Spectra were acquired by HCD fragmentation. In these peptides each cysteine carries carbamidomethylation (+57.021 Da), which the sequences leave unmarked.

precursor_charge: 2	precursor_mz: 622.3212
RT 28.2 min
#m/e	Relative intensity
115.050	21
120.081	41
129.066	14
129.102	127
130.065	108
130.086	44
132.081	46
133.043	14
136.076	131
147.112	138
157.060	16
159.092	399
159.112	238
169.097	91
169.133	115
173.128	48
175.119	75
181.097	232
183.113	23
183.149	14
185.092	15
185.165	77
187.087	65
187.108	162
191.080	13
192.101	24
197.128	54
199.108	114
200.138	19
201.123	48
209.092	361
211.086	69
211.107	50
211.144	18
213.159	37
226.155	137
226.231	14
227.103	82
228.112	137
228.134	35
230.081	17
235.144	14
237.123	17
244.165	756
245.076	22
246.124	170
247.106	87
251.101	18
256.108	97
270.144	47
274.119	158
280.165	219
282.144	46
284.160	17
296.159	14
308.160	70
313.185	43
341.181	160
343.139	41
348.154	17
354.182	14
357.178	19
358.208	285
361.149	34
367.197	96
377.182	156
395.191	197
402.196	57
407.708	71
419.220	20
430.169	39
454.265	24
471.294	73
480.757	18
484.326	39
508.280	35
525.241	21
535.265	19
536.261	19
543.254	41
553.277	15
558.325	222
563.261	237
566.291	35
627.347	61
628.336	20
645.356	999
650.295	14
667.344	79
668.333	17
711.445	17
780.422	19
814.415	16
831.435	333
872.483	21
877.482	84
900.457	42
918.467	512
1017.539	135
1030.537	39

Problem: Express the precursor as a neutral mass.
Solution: 1242.628 Da = 2 × (m/z − 1.00728).

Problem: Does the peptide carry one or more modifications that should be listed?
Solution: None.

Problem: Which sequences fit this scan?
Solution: EPVSWSSLNPK
Reliability: 99%

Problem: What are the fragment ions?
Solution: y1-H2O (129.102) | y1-NH3 (130.086) | y1 (147.112) | imm(W) (159.092) | int. VS-CO (159.112) | int. VS-H2O (169.097) | int. PV-CO (169.133) | int. SL-CO (173.128) | int. SL-H2O (183.113) | int. VS (187.108) | int. PV (197.128) | a2 (199.108) | int. LN-CO (200.138) | int. SL (201.123) | b2-H2O (209.092) | y2-H2O (226.155) | b2 (227.103) | int. LN (228.134) | y2 (244.165) | int. SW-CO (246.124) | int. SW-H2O (256.108) | int. SW (274.119) | int. PVS (284.160) | b3-H2O (308.160) | y3-NH3 (341.181) | int. SWS-H2O (343.139) | y3 (358.208) | int. SWS (361.149) | b4-H2O (395.191) | int. SSLN (402.196) | y7-NH3++ (407.708) | y4-NH3 (454.265) | y4 (471.294) | y5 (558.325) | y6-H2O (627.347) | y6-NH3 (628.336) | y6 (645.356) | y7-NH3 (814.415) | y7 (831.435) | y8-H2O (900.457) | y8 (918.467) | y9 (1017.539)

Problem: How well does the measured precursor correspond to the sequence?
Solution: That is an error of +2.7 ppm, since the calculated m/z is 622.3195.